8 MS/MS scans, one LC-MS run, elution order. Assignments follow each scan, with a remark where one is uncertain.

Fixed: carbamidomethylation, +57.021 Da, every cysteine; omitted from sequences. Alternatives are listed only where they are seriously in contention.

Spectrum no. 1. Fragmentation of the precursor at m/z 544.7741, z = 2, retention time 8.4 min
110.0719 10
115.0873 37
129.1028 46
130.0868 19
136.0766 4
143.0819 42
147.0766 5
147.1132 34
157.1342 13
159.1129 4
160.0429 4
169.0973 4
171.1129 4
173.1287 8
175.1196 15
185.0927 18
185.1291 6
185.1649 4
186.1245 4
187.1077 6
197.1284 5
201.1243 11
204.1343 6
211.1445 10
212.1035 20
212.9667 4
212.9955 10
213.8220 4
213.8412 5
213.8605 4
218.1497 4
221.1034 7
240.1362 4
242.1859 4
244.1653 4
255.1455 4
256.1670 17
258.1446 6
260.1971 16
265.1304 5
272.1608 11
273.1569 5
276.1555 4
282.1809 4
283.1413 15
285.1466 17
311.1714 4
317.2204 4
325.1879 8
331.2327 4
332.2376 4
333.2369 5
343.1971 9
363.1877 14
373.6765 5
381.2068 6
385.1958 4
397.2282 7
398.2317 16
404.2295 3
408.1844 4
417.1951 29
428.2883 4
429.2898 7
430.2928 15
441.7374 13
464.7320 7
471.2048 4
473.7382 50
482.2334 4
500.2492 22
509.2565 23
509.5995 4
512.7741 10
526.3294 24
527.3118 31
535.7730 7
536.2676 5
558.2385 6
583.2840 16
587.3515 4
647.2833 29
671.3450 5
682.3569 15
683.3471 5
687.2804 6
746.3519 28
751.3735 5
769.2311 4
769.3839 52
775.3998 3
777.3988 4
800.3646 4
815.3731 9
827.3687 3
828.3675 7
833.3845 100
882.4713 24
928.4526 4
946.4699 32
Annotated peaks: [(833.3845, "y7"), (769.3839, "y7-64"), (473.7382, "y8^2"), (129.1028, "y1-18"), (143.0819, "b2"), (115.0873, "a2"), (147.1132, "y1"), (946.4699, "y8"), (417.1951, "y7^2"), (647.2833, "y5"), (746.3519, "y6"), (882.4713, "y8-64"), (509.2565, "y9^2"), (500.2492, "y4"), (130.0868, "y1-17"), (256.1670, "b3"), (583.2840, "y5-64"), (682.3569, "y6-64"), (363.1877, "y3"), (157.1342, "internal AL-28"), (441.7374, "y8-64^2"), (272.1608, "internal ALS"), (201.1243, "internal LS"), (512.7741, "prec-64^2"), (110.0719, "immonium H"), (343.1971, "b4"), (815.3731, "y7-18"), (325.1879, "b4-18"), (173.1287, "internal LS-28"), (535.7730, "prec-18^2"), (464.7320, "y8-18^2"), (258.1446, "y2-18"), (187.1077, "internal SV"), (185.1291, "internal AL"), (373.6765, "y6^2"), (536.2676, "prec-17^2"), (482.2334, "y4-18"), (276.1555, "y2"), (159.1129, "internal SV-28"), (169.0973, "internal SV-18"), (928.4526, "y8-18"), (385.1958, "y7-64^2"), (471.2048, "internal SVM[Oxidation]H")]
Leading candidate: AALSVM[Oxidation]HSEK
How sure: confident
Next best: n/a

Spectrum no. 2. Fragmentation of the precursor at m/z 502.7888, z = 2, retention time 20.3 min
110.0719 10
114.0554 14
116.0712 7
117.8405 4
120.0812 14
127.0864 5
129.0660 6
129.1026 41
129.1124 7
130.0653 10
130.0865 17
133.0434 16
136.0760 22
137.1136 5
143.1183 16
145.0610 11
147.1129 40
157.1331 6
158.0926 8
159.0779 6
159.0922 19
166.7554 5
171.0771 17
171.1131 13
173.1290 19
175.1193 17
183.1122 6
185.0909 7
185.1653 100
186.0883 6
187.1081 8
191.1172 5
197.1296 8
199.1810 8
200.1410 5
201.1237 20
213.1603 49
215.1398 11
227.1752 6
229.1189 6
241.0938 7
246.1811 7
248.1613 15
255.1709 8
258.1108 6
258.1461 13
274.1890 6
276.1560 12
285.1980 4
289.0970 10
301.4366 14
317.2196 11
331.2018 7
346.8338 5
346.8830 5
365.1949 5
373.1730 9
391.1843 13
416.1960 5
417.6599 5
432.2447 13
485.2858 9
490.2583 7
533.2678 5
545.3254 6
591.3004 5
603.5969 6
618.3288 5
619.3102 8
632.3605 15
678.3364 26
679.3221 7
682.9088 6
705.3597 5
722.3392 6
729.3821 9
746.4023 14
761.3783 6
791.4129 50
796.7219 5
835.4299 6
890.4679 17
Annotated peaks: [(185.1653, "a2"), (791.4129, "y7"), (213.1603, "b2"), (129.1026, "y1-18"), (147.1129, "y1"), (678.3364, "y6"), (130.0865, "y1-17"), (391.1843, "y3"), (258.1461, "y2-18"), (276.1560, "y2"), (373.1730, "y3-18"), (490.2583, "y4"), (591.3004, "y5")]
Leading candidate: IVISTVDEK isolated at M+1
How sure: confident
Next best: n/a

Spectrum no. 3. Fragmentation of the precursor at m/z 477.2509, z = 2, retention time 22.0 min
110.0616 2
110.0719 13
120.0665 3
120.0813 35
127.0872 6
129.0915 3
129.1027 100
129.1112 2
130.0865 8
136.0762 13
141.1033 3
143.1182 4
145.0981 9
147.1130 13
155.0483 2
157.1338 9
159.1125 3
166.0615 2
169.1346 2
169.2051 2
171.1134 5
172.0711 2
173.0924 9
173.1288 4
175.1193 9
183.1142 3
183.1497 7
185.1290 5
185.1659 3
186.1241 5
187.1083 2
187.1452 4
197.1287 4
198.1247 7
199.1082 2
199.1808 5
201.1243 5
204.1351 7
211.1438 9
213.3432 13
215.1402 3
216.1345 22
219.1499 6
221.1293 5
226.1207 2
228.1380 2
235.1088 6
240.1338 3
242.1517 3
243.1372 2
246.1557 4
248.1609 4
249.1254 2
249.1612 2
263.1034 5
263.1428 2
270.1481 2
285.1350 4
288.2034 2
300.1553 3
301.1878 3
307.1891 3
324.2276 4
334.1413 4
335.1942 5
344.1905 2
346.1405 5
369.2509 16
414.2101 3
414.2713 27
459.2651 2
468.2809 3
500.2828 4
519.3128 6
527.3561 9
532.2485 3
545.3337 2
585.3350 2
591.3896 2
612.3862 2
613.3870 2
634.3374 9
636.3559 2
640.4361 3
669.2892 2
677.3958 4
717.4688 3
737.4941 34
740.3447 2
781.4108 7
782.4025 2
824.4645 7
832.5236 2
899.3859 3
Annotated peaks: [(120.0813, "immonium F"), (173.0924, "b2"), (634.3374, "y6"), (145.0981, "a2"), (781.4108, "y7"), (519.3128, "y5"), (335.1942, "y3"), (248.1609, "y2"), (120.0665, "y1")]
Leading candidate: ATFDAISKT
How sure: leaning
Next best: n/a

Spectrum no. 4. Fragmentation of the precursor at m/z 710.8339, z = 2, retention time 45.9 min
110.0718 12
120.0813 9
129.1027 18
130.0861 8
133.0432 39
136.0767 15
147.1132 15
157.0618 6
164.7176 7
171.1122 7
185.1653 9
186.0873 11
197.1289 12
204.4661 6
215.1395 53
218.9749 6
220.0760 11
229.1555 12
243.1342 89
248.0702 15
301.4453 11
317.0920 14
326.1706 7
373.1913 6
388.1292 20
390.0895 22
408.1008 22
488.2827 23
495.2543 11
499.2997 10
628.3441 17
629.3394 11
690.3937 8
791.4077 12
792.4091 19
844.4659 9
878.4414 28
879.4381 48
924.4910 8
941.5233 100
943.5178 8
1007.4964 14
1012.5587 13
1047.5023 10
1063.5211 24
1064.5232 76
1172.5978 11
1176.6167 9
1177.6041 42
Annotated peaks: [(941.5233, "y9"), (133.0432, "a1"), (488.2827, "y5"), (390.0895, "b3-18"), (408.1008, "b3"), (129.1027, "y1-18"), (248.0702, "b2"), (147.1132, "y1"), (1012.5587, "y10"), (1172.5978, "y11"), (220.0760, "a2"), (844.4659, "y8"), (924.4910, "y9-17"), (130.0861, "y1-17")]
Leading candidate: CSCAPGWIGNGIK isolated at M+1
How sure: confident
Next best: n/a

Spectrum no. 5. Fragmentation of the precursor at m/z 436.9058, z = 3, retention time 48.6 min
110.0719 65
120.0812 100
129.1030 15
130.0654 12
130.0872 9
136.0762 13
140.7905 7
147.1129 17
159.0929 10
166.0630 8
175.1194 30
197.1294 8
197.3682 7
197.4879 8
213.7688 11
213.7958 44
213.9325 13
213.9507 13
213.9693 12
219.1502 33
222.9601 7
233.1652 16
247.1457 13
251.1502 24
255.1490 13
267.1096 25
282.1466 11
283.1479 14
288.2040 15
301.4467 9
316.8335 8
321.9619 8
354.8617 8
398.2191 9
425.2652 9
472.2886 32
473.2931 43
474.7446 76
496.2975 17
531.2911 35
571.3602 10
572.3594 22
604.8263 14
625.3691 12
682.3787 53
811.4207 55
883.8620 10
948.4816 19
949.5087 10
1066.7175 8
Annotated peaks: [(120.0812, "immonium F"), (474.7446, "y7^2"), (110.0719, "immonium H"), (811.4207, "y6"), (682.3787, "y5"), (531.2911, "y8^2"), (219.1502, "a2"), (175.1194, "y1"), (267.1096, "internal HE"), (251.1502, "internal LH"), (948.4816, "y7"), (496.2975, "y4"), (288.2040, "y2"), (604.8263, "y9^2"), (247.1457, "b2"), (159.0929, "immonium W"), (425.2652, "y3"), (398.2191, "internal FLH"), (316.8335, "y7^3")]
Leading candidate: VFLHEWAHLR isolated at M+1
How sure: confident
Next best: n/a

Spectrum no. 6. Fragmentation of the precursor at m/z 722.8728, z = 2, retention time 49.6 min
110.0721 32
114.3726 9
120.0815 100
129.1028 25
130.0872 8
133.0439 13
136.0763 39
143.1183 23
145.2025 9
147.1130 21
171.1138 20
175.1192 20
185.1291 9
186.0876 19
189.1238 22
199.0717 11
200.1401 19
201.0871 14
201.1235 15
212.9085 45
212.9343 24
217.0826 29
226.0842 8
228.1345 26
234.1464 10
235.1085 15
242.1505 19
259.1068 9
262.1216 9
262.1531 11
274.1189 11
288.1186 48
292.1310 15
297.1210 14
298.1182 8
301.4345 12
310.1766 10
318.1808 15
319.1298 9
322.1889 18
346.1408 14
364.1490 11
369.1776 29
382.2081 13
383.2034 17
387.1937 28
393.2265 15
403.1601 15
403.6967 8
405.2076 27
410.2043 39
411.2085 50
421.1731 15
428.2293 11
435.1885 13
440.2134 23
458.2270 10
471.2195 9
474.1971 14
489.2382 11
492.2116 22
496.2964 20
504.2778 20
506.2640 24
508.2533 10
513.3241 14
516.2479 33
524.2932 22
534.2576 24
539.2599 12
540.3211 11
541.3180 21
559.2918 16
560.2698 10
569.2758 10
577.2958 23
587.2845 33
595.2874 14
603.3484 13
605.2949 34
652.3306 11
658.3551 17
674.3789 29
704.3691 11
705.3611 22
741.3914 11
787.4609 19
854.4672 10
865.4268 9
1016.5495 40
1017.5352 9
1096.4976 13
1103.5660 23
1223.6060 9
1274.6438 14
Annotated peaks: [(1016.5495, "y10"), (674.3789, "y6"), (228.1345, "b3"), (1103.5660, "y11"), (143.1183, "a2"), (175.1192, "y1"), (504.2778, "y4"), (171.1138, "b2"), (787.4609, "y7"), (200.1401, "a3"), (1274.6438, "y13"), (603.3484, "y5"), (262.1531, "y2")]
Leading candidate: GIGNSGGDIAVELSR
How sure: confident
Next best: n/a

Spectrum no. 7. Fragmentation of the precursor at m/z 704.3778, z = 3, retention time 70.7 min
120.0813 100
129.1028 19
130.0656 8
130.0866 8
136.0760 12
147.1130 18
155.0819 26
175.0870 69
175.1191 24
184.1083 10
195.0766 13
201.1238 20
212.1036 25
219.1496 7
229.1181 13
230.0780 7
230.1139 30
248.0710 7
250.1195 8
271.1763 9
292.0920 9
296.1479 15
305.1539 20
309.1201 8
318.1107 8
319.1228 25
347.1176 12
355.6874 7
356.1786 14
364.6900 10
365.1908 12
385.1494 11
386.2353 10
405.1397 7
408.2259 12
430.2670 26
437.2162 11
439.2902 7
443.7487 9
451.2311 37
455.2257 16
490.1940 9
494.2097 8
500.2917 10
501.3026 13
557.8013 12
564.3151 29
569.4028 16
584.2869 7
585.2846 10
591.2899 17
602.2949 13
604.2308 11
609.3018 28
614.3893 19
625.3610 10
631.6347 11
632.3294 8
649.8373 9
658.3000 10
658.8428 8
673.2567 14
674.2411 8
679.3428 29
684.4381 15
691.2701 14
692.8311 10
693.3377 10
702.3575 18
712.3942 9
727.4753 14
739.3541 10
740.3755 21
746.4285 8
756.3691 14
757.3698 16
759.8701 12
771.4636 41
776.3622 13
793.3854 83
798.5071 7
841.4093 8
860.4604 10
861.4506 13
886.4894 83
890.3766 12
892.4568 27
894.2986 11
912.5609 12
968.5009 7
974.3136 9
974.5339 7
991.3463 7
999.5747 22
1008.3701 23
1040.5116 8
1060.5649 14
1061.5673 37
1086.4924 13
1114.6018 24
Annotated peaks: [(430.2670, "y4"), (740.3755, "b14-18^2"), (129.1028, "y1-18"), (614.3893, "y6"), (147.1130, "y1"), (591.2899, "b11-18^2"), (727.4753, "y7"), (501.3026, "y5"), (1086.4924, "b10"), (912.5609, "y9"), (890.3766, "b8"), (693.3377, "b13^2 13C"), (692.8311, "b13^2"), (494.2097, "b9^2"), (130.0866, "y1-17"), (248.0710, "b2"), (798.5071, "y8")]
Leading candidate: SCSQKPSDPVLNALLAPVSK
How sure: fairly confident
Next best: n/a

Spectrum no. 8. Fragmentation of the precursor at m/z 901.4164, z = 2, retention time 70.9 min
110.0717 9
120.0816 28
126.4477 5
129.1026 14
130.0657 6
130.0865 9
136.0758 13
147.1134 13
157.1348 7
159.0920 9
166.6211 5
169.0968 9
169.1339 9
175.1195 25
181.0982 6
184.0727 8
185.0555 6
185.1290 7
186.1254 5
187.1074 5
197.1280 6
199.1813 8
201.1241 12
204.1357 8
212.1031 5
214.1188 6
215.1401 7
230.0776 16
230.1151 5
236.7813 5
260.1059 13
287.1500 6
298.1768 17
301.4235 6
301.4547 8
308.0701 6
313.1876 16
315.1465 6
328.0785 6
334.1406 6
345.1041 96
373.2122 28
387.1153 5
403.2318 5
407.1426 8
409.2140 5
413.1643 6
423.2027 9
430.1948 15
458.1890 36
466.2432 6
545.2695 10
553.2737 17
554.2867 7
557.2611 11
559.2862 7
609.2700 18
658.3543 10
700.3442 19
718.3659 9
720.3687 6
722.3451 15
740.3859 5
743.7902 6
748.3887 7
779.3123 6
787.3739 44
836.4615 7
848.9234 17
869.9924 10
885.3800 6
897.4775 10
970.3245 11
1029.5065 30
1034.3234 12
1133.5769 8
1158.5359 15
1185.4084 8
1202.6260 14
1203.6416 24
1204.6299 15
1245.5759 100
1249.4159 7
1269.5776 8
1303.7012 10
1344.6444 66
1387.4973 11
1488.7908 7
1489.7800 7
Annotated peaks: [(1245.5759, "y10"), (345.1041, "b3"), (1344.6444, "y11"), (787.3739, "y6"), (458.1890, "b4"), (120.0816, "immonium F"), (175.1195, "y1"), (700.3442, "y5"), (553.2737, "y4"), (230.0776, "b2"), (430.1948, "a4"), (136.0758, "immonium Y"), (201.1241, "internal VT"), (557.2611, "b5"), (328.0785, "b3-17"), (466.2432, "y3"), (720.3687, "y12-18^2")]
Leading candidate: N[Deamidated]NDIVTEDISFSQYR
How sure: tentative
Next best: NN[Deamidated]DIVTEDISFSQYR, tentative

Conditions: The biological source of the sample is Danio rerio. Label-free proteomics of the zebrafish gastrointestinal tract to identify proteins underlying sexual dimorphism in digestion, absorption and drug metabolism. Recorded for this sample: material: gastrointestinal tract. Proteins were digested with trypsin. Acquisition: HCD on Q Exactive HF.